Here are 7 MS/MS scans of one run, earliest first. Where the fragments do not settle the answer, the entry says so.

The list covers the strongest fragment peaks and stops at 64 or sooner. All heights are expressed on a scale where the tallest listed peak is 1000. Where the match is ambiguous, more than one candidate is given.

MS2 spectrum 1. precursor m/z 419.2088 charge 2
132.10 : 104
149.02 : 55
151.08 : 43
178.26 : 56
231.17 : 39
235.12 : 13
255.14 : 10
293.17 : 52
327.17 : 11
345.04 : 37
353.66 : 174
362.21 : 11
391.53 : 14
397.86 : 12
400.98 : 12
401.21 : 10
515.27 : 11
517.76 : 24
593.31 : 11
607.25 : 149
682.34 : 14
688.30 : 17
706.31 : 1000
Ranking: {"HPGGEEVL": 0.90}
Calculated monoisotopic mass: 836.4028 Da
Mass error: +0.3 ppm
Share of listed intensity explained: 80%
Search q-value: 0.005
Observed mass: 836.403 Da
Residues whose order the peaks leave open: H1-P2, G3-E6
Fragment ions: 706.31 [b7], 353.66 [b7++], 607.25 [b6], 132.10 [y1], 231.17 [y2], 688.30 [b7-H2O], 682.34 [y7-H2O], 235.12 [b2]

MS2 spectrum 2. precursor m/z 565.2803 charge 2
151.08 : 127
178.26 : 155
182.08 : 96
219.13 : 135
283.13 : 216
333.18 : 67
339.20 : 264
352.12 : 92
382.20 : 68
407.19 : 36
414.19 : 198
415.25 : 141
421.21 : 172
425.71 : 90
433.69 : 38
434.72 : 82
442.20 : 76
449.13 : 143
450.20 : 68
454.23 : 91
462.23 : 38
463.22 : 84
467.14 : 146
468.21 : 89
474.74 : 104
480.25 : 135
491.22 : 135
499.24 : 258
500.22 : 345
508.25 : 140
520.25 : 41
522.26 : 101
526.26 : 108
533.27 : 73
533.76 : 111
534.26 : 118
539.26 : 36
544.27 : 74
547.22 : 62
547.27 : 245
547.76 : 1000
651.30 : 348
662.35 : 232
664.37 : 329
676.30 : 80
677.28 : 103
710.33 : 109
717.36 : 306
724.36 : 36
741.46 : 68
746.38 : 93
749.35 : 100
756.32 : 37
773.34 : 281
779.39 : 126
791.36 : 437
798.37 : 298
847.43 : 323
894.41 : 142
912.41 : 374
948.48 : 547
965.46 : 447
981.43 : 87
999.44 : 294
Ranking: {"LPQPPEGQTY": 0.90}
Calculated monoisotopic mass: 1128.5451 Da
Mass error: +0.8 ppm
Share of listed intensity explained: 28%
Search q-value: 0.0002
Observed mass: 1128.546 Da
Residues whose order the peaks leave open: L1-Q3, P4-E6, G7-Q8
Fragment ions: 948.48 [b9], 791.36 [y7], 847.43 [b8], 999.44 [y9-NH3], 773.34 [y7-H2O], 339.20 [b3], 662.35 [b6], 283.13 [y2], 677.28 [y6-NH3], 182.08 [y1], 468.21 [y4], 676.30 [y6-H2O], 450.20 [y4-H2O]

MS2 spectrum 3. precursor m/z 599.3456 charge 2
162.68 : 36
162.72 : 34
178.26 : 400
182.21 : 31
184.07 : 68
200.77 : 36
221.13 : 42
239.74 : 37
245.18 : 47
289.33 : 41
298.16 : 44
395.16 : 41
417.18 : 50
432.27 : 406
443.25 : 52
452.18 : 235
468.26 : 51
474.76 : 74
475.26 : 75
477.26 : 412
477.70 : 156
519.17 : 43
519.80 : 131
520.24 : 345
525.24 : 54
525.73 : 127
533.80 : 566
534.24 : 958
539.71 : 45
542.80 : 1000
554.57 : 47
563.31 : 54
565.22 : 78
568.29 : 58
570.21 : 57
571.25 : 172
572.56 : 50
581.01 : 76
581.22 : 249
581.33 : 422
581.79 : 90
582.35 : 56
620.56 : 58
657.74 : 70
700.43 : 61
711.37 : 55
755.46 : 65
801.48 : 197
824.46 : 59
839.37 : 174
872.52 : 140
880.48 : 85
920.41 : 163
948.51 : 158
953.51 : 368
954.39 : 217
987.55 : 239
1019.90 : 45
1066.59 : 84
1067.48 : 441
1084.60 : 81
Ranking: {"IPDATGRLEIL": 0.99}
Calculated monoisotopic mass: 1196.6765 Da
Mass error: +0.1 ppm
Share of listed intensity explained: 34%
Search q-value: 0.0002
Observed mass: 1196.677 Da
Residues whose order the peaks leave open: G6-L8
Fragment ions: 542.80 [y10++], 533.80 [b10++], 477.26 [b9++], 953.51 [b9], 987.55 [y9], 801.48 [y7], 872.52 [y8], 1066.59 [b10], 1084.60 [y10], 700.43 [y6], 824.46 [b8], 468.26 [b9-H2O++], 245.18 [y2]

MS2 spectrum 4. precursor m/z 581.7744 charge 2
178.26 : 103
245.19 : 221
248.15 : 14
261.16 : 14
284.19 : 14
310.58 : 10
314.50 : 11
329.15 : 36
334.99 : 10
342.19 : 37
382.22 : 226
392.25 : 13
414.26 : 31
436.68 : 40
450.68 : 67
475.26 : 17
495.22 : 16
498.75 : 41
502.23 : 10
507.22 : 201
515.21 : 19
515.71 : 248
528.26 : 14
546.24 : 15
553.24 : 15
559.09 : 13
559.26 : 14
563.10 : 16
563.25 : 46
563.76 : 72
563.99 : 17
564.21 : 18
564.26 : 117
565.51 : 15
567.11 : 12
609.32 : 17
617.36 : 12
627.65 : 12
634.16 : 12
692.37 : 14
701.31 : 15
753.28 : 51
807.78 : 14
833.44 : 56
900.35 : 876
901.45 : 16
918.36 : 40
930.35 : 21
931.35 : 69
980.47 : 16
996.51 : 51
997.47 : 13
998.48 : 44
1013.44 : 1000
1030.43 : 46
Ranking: {"EPEDHYFLL": 0.50}
Observed mass: 1161.534 Da
Fragment ions: 1013.44 [b8-H2O], 900.35 [b7-H2O], 245.19 [y2], 507.22 [b8-H2O++], 450.68 [b7-H2O++], 753.28 [b6-H2O], 918.36 [b7], 692.37 [y5], 261.16 [int(FL)], 392.25 [y3]

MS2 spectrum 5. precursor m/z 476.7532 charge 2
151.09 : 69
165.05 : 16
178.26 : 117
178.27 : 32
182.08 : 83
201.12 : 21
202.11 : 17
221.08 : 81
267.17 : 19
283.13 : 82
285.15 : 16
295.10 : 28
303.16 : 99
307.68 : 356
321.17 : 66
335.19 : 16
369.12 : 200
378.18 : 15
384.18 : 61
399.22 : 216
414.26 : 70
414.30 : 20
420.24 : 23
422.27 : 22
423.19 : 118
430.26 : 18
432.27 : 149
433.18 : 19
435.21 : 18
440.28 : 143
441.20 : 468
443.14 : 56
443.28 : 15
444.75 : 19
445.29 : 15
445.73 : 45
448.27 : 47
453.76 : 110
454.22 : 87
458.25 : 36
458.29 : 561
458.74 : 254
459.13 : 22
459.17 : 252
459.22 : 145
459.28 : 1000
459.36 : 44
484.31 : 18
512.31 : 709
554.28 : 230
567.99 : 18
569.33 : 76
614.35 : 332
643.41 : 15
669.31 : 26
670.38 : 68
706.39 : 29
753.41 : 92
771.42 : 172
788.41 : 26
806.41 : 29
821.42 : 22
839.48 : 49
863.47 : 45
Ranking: {"IGIDLGTTY": 0.99}
Calculated monoisotopic mass: 951.4913 Da
Mass error: +0.6 ppm
Share of listed intensity explained: 33%
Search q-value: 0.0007
Observed mass: 951.492 Da
Residues whose order the peaks leave open: I1-I3
Fragment ions: 512.31 [b5], 441.20 [y4], 554.28 [y5], 399.22 [b4], 771.42 [b8], 423.19 [y4-H2O], 753.41 [b8-H2O], 182.08 [y1], 283.13 [y2], 569.33 [b6], 670.38 [b7], 384.18 [y3], 669.31 [y6], 484.31 [a5]

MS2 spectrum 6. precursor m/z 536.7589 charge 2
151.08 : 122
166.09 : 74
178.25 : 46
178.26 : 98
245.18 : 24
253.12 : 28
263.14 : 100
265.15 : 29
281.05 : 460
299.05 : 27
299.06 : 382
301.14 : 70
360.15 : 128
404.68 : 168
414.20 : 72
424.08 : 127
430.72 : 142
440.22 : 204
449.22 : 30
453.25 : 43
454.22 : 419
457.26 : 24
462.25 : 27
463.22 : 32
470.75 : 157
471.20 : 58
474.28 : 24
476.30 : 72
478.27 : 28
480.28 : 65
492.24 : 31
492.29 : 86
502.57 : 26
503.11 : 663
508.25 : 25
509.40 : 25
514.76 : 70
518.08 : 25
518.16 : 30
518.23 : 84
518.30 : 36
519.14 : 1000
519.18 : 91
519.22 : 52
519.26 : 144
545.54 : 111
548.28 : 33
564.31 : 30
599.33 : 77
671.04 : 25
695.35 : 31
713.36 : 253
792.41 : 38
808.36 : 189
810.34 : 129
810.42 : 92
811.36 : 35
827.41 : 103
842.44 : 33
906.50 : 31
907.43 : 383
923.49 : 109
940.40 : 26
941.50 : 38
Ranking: {"DPFPDHVVF": 0.95}
Calculated monoisotopic mass: 1071.5025 Da
Mass error: +0.7 ppm
Share of listed intensity explained: 25%
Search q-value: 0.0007
Observed mass: 1071.503 Da
Residues whose order the peaks leave open: D1-P2, P4-V7
Fragment ions: 454.22 [b8++], 907.43 [b8], 713.36 [y6], 808.36 [b7], 404.68 [b7++], 430.72 [y7++], 360.15 [b3], 166.09 [y1], 695.35 [y6-H2O], 449.22 [int(PDHV)], 265.15 [y2]

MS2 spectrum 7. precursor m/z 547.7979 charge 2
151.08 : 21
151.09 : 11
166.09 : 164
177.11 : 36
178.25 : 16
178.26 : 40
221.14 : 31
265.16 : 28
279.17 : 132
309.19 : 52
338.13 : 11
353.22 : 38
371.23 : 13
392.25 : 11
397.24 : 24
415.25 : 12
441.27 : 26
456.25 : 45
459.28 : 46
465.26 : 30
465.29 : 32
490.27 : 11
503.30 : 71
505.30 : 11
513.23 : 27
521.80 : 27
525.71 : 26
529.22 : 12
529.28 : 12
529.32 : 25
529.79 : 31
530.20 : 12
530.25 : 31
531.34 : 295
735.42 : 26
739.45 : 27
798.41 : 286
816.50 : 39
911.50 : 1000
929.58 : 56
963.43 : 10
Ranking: {"EPEPHILLF": 0.99}
Calculated monoisotopic mass: 1093.5808 Da
Mass error: +0.4 ppm
Share of listed intensity explained: 60%
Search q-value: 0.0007
Observed mass: 1093.581 Da
Residues whose order the peaks leave open: E1-E3, P4-I6
Fragment ions: 911.50 [b8-H2O], 798.41 [b7-H2O], 166.09 [y1], 279.17 [y2], 456.25 [b8-H2O++], 465.26 [b8++], 739.45 [y6], 392.25 [y3], 338.13 [b3-H2O]

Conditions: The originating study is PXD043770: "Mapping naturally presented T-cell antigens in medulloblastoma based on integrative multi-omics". The biological material was derived from Homo sapiens. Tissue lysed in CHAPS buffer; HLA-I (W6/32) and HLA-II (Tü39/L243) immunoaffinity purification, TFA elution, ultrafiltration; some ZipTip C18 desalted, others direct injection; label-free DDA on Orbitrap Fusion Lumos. Conditions of this sample: material: brain tumor tissue; clinical group: medulloblastoma; extract: HLA class I immunoprecipitation (W6/32). Note that the peptides were measured with no protease digestion. Acquired on Orbitrap Fusion Lumos with CID.